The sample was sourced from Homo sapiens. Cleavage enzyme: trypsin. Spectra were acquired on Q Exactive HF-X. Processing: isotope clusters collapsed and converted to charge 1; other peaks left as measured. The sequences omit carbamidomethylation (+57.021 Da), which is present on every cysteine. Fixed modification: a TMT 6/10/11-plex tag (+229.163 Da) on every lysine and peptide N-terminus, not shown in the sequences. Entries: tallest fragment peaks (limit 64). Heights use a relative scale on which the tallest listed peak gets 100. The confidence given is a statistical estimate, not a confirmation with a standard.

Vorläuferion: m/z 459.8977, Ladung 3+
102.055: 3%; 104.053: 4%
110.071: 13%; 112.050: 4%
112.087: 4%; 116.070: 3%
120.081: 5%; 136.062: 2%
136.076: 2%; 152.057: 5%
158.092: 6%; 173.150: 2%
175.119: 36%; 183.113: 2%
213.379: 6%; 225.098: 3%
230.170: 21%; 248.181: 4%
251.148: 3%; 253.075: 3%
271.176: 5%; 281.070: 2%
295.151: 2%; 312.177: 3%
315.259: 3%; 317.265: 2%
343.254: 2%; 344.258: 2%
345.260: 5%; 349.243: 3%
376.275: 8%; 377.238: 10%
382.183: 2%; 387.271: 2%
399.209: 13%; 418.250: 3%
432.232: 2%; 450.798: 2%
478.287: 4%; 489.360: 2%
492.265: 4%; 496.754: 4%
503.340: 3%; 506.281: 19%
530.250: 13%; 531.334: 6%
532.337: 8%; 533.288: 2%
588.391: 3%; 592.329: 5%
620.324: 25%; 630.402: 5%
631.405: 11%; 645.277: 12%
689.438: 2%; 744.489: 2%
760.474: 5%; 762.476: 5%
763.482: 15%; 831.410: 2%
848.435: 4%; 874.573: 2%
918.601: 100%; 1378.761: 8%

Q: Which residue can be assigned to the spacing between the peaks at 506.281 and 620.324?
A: The match is asparagine (N): gap 114.043, residue mass 114.043.

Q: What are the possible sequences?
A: FENLDMSHR
Confidence: 99%

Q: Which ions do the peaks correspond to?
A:
175.12,y(1)
312.18,y(2)
399.21,y(3)
530.25,y(4)
645.28,y(5)
377.24,b(1)
506.28,b(2)
620.32,b(3)
848.44,b(5)
158.09,y(1)-NH3
295.15,y(2)-NH3
382.18,y(3)-NH3
831.41,b(5)-NH3
349.24,a(1)
478.29,a(2)
592.33,a(3)
102.06,immonium E
104.05,immonium M
110.07,immonium H
112.09,immonium R-NH3
120.08,immonium F
230.17,whole tag

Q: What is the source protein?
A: RNA-binding protein 15 (RBM15, Q96T37), residues 421 to 429.

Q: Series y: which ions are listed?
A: y1, y2, y3, y4 and y5.

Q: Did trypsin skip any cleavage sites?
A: None present.